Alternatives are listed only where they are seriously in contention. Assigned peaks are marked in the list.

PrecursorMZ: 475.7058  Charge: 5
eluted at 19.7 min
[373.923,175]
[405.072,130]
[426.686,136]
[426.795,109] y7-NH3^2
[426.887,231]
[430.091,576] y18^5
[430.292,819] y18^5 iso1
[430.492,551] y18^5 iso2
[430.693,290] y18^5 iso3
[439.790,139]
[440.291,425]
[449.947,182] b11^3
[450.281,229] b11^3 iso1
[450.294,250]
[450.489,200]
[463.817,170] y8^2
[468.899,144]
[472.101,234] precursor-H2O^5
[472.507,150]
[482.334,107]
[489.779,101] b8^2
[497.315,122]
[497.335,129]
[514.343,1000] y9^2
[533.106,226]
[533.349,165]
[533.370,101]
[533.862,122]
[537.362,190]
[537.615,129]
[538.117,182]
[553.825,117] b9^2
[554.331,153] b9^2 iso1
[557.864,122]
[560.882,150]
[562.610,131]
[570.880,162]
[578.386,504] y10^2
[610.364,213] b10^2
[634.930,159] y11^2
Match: (ac)-ADPRVRQIKIKTGVVRRLVK
Certainty: 0.90
Lower-ranked matches: -
Mods: acetylation on the N-terminus | Molecular formula: C105H192N36O26 | Calculated monoisotopic mass: 2373.4809 Da | Precursor mass error: +4.9 ppm | Explained intensity: 57% | Bond coverage: 6 of 19 | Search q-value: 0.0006 | Protein's organism: Mus musculus | Observed mass: 2373.493 Da

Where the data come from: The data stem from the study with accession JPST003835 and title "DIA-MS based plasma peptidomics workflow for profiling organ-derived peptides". The sample was sourced from Mus musculus. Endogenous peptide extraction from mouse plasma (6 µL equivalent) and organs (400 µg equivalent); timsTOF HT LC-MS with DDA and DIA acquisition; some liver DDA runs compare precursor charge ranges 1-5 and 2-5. Experimental condition: material: liver; extract: endogenous peptide extract. Measurement was carried out with no protease digestion. Measured on timsTOF HT.